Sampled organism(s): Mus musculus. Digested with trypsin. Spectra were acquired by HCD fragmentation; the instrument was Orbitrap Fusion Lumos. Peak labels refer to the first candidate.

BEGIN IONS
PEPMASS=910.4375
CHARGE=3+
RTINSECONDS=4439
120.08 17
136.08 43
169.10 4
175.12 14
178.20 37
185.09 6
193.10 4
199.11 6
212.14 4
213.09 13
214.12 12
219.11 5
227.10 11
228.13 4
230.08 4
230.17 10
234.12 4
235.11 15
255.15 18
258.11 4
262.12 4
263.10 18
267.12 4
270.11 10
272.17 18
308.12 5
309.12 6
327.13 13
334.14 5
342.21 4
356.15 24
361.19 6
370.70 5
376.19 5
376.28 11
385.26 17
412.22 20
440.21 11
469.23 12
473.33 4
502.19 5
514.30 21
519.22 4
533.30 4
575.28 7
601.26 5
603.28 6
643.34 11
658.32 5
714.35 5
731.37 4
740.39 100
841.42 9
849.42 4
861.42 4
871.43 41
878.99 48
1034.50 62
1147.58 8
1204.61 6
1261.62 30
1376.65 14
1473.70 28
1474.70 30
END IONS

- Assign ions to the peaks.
  y1 175.12
y2 272.17
y3 385.26
y4 514.30
y5 643.34
y6 740.39
y6^2+ 370.70
y7 871.43
y8 1034.50
y9 1147.58
y10 1204.61
y11 1261.62
y12 1376.65
y13 1473.70
b2 214.12
b3 361.19
b7 731.37
y2-NH3 255.15
b6-NH3 601.26
b7-NH3 714.35
b8-NH3 861.42
int AP 169.10
int PD-CO 185.09
int PE-CO 199.11
int PD 213.09
int PE 227.10
int GGL 228.13
int DGG 230.08
int NF-CO 234.12
int FS 235.11
int EGA 258.11
int NF 262.12
int PDG 270.11
int SGY 308.12
int PDGG 327.13
int FEG 334.14
int PEE 356.15
int PDGGL 440.21
int PEEL 469.23
int PDGGLY 603.28
imm(F) 120.08
imm(Y) 136.08
y13 13C 1474.70

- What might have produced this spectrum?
  VNFEGALFSGYAPDGGLYMPEELPR
Estimated confidence: confident
Close rivals: none in contention

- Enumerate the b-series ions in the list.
  b2, b3 and b7.